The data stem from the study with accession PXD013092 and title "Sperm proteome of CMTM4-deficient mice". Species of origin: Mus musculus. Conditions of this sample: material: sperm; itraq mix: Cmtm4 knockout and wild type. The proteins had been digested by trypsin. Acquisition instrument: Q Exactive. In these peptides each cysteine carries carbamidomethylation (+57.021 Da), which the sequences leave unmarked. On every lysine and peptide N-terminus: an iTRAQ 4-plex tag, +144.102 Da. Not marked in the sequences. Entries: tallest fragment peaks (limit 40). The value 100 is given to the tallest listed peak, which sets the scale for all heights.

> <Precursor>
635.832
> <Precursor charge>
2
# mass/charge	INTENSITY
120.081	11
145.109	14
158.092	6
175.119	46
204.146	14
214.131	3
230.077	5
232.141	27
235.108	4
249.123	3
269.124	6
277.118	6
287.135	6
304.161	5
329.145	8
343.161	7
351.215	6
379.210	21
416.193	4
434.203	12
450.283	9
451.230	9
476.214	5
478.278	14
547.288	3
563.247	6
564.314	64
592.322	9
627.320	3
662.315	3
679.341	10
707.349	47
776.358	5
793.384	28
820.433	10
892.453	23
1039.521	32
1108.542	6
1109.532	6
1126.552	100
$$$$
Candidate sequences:
* SFVNDIFER: 99%
Mods: only the fixed ones; Chemical formula: C55[13C]3H87N14[15N]O17; Intensity explained: 78%; Bonds covered: 8 of 8; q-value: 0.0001; Observed mass: 1269.649 Da; Termini: one end was not made by the enzyme
Peak assignments: 120.081: imm F; 145.109: intact tag; 158.092: y1-17; 175.119: y1; 204.146: a1; 230.077: internal ND; 232.141: b1; 249.123: internal FE-28; 277.118: internal FE; 287.135: y2-17; 304.161: y2; 329.145: internal VND; 343.161: internal NDI; 351.215: a2; 379.210: b2; 434.203: y3-17; 450.283: a3; 451.230: y3; 476.214: internal FVND; 478.278: b3; 547.288: y4-17; 564.314: y4; 592.322: b4; 627.320: parent-17^2; 662.315: y5-17; 679.341: y5; 707.349: b5; 776.358: y6-17; 793.384: y6; 820.433: b6; 892.453: y7; 1039.521: y8